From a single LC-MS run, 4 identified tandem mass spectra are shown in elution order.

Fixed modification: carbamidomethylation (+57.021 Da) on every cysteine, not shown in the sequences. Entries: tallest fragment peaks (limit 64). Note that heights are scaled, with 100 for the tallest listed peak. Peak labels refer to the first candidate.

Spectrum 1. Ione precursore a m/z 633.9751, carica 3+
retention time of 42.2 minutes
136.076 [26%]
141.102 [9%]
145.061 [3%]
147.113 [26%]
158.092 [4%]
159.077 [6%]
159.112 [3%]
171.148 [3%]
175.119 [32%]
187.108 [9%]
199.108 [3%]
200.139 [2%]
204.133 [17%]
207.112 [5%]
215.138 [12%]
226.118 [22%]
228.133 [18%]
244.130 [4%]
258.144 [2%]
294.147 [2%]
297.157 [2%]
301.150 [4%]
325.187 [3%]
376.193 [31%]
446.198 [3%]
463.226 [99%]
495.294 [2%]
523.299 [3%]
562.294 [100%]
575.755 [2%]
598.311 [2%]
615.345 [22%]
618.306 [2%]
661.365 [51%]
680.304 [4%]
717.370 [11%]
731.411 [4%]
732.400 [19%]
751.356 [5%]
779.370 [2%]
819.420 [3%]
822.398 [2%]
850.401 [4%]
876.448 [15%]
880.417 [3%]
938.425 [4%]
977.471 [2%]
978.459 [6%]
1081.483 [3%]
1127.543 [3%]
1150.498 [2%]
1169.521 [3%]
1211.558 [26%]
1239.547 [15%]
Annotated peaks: 175.119 is y1 +R, 376.193 is y4 +GGS, 463.226 is y5 +S, 562.294 is y6 +V, 661.365 is y7 +V, 732.400 is y8 +A, 876.448 is y10 +GS, 850.401 is b10, 1081.483 is b13 +SSG, 1239.547 is b15 +SA, 158.092 is y1-NH3, 446.198 is y5-NH3, 1150.498 is b14-H2O, 575.755 is b14-H2O++, 822.398 is a10, 1211.558 is a15, 145.061 is internal SG, 159.077 is internal SA, 159.112 is internal VS-CO, 187.108 is internal VS, 226.118 is internal VSG-H2O, 244.130 is internal VSG, 258.144 is internal SAV, 301.150 is internal VSGG
Sequences that fit:
- GGGGGGFRGFSSGSAVVSGGSR	fairly high
Explained intensity: 69%
Order not shown by the fragments: G1-F10, G19-S21

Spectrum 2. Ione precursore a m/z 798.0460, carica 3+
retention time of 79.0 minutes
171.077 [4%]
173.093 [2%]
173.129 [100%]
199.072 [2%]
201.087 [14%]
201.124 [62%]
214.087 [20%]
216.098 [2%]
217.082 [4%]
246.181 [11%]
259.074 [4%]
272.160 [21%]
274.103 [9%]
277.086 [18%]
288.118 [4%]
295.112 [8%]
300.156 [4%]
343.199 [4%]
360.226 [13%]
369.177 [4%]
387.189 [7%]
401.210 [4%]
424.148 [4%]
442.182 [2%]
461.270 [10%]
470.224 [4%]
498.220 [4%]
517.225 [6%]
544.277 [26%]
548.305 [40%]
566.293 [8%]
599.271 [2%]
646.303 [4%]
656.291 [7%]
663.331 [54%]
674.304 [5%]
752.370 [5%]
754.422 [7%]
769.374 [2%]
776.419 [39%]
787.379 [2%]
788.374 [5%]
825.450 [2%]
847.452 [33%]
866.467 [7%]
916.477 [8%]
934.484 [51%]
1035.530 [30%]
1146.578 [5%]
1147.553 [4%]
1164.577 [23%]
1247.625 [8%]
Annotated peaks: 246.181 is y2 +VK, 360.226 is y3 +N, 461.270 is y4 +T, 548.305 is y5 +S, 663.331 is y6 +D, 776.419 is y7 +L, 847.452 is y8 +A, 934.484 is y9 +S, 1035.530 is y10 +T, 1164.577 is y11 +E, 201.124 is b2 +SL, 272.160 is b3 +A, 674.304 is b7, 787.379 is b8 +L, 343.199 is y3-NH3, 646.303 is y6-NH3, 916.477 is y9-H2O, 1146.578 is y11-H2O, 1147.553 is y11-NH3, 470.224 is b5-H2O, 599.271 is b6-H2O, 656.291 is b7-H2O, 769.374 is b8-H2O, 173.129 is a2, 173.093 is internal AE-CO, 199.072 is internal ES-H2O, 201.087 is internal AE, 216.098 is internal TN, 217.082 is internal ES, 259.074 is internal M[+15.9949]E-H2O, 274.103 is internal SEG, 277.086 is internal M[+15.9949]E, 288.118 is internal AES, 295.112 is internal FM[+15.9949], 300.156 is internal EGL, 387.189 is internal SEGL, 442.182 is internal FFM[+15.9949]
Sequences that fit:
- SLAESEGLFFM[+15.9949]ETSALDSTNVK	high
Explained intensity: 84%
Order not shown by the fragments: S1-L2, E4-G7, F9-M11, V21-K22

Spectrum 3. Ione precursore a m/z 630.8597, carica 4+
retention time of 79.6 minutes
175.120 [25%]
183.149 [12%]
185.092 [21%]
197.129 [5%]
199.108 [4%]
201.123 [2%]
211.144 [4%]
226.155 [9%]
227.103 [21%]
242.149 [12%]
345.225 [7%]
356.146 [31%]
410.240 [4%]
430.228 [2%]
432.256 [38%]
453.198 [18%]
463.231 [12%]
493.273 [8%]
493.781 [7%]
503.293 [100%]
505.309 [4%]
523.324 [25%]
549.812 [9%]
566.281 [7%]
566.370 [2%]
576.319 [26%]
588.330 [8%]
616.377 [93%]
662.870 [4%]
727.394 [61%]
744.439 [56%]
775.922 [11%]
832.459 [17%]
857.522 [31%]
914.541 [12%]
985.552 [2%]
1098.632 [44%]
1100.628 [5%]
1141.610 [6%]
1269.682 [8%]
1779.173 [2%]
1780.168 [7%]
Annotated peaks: 175.120 is y1 +R, 345.225 is y3 +GL, 432.256 is y4 +S, 503.293 is y5 +A, 616.377 is y6 +L, 744.439 is y7 +Q, 857.522 is y8 +L, 185.092 is b2 +SP, 410.240 is b4 +PK, 523.324 is b5 +I, 985.552 is b9, 493.273 is b9++, 1098.632 is b10 +I, 549.812 is b10++, 662.870 is b12++ +PE, 727.394 is b13++ +E, 775.922 is b14++ +P, 832.459 is b15++ +I, 505.309 is b5-H2O, 183.149 is internal IP-CO, 199.108 is internal PE-CO, 211.144 is internal IP, 226.155 is internal PK, 227.103 is internal PE, 242.149 is internal LQ, 356.146 is internal PEE, 453.198 is internal PEEP, 463.231 is internal PEVH, 566.281 is internal PEEPI, 576.319 is internal PEVHI
Sequences that fit:
- SPPKIPEVHIPEEPILQLASGLR	fairly high
- SPPKIPEVHIPEEPLLQLASGLR	very low
Mass alone cannot separate the I and L versions.
Explained intensity: 92%
Order not shown by the fragments: S1-P2, P3-K4, P6-H9, P11-E12, G21-L22

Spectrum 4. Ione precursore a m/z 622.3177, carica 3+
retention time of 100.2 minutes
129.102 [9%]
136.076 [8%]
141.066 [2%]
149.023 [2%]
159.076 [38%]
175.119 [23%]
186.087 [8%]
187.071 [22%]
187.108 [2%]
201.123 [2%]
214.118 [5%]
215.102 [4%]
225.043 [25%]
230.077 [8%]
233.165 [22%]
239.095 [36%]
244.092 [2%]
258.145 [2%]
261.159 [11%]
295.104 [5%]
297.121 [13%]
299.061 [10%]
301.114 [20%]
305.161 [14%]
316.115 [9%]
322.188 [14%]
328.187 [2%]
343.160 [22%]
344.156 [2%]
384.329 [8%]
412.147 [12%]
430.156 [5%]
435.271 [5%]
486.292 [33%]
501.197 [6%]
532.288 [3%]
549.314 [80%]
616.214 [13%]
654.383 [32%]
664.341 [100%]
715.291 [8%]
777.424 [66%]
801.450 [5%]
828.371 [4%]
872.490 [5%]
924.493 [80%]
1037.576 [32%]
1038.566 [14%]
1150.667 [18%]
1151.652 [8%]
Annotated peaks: 175.119 is y1 +R, 322.188 is y2 +F, 435.271 is y3 +I, 549.314 is y4 +N, 664.341 is y5 +D, 777.424 is y6 +I, 924.493 is y7 +F, 1037.576 is y8 +L, 1150.667 is y9 +L, 187.071 is b2 +DA, 316.115 is b3 +E, 501.197 is b5 +GQ, 616.214 is b6 +D, 715.291 is b7 +V, 828.371 is b8 +L, 305.161 is y2-NH3, 532.288 is y4-NH3, 159.076 is a2, 186.087 is internal GQ, 187.108 is internal DV-CO, 215.102 is internal DV, 230.077 is internal DN, 233.165 is internal LF-CO, 244.092 is internal QD, 261.159 is internal LF, 301.114 is internal GQD, 328.187 is internal DVL, 343.160 is internal QDV, 430.156 is internal EGQD
Sequences that fit:
- DAEGQDVLLFIDNIFR	high
Explained intensity: 73%
Order not shown by the fragments: D1-A2, G4-Q5

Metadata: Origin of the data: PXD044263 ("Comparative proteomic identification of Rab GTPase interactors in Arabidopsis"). Sample organism: Arabidopsis thaliana. Conditions of this sample: strain: Col-0; material: roots; treatment: naphthyl acetic acid; dose: 5 µM; time: 3 days after treatment (17 days growth); medium: 0.3x Murashige and Skoog, 1% sucrose, liquid; extract: anti-GFP co-immunoprecipitation of crosslinked microsomes. The peptides come from proteins digested with trypsin. The instrument in this experiment was Q Exactive.